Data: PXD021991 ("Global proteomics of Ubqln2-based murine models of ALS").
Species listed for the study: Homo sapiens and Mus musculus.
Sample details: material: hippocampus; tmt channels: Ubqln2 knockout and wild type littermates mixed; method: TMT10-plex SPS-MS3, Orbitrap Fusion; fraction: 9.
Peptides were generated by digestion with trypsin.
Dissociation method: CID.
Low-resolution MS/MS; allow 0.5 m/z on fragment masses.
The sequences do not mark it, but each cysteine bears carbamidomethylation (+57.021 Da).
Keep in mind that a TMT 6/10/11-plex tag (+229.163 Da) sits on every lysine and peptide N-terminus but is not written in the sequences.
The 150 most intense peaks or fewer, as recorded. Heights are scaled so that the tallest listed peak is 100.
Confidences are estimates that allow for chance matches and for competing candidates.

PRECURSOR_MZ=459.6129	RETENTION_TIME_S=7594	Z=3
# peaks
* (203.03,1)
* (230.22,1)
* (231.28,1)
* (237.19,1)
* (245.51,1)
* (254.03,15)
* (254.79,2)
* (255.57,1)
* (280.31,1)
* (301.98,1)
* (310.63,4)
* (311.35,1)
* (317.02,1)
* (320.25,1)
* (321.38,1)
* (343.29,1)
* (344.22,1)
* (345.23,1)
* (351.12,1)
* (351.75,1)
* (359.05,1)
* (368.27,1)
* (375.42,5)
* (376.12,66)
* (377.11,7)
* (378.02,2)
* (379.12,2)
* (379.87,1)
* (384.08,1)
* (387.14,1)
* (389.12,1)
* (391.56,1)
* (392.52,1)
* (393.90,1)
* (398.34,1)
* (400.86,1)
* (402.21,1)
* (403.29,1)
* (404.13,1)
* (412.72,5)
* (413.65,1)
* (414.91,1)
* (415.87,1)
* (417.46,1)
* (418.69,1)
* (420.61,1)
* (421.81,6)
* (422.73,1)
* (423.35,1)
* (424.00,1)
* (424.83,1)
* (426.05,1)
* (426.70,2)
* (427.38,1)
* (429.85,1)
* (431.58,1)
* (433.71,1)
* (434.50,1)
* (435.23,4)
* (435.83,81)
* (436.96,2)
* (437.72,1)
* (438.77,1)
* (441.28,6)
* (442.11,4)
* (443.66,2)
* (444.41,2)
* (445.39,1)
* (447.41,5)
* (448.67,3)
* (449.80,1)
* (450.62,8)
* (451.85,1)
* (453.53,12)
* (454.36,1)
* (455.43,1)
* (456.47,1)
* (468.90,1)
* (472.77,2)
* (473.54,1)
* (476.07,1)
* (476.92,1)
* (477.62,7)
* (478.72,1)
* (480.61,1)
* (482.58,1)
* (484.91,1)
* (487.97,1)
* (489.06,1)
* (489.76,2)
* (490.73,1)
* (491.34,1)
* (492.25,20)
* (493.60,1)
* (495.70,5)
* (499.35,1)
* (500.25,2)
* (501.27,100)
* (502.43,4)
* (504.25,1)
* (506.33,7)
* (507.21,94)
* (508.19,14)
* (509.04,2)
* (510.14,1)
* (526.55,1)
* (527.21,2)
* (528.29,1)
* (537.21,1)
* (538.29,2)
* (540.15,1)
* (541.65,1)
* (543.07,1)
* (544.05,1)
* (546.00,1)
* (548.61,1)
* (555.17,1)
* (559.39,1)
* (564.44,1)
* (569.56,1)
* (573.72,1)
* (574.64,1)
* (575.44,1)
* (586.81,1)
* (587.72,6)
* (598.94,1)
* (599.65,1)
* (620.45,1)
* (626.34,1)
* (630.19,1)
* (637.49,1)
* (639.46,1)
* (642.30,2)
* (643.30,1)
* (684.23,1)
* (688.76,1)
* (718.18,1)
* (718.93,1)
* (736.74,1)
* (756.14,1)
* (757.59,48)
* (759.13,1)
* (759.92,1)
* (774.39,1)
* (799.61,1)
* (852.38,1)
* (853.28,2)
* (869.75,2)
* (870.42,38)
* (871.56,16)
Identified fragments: y1 376.12, y2 507.21, y2 2+ 254.03, y3 2+ 310.63, b3 527.21, b5 757.59, b5 2+ 379.12, b6 870.42, b6 2+ 435.83, b7 2+ 501.27, b7-H2O 2+ 492.25, parent-H2O 3+ 453.53, y1 isotope 377.11, y2 isotope 508.19, b3 isotope 528.29, b6 isotope 871.56
Possible identities: {"IIADDLMK": "85%", "FSRHLMK": "10%"}
Another sequence also explains some of the peaks.
Mods: only the fixed ones | Formula: C56[13C]8H111N11[15N]2O17S | Monoisotopic mass: 1375.8151 Da | Explained intensity: 74% | Bonds covered: 4 of 7 | Measured neutral mass: 1375.817 Da | Order taken from the database: I1-A3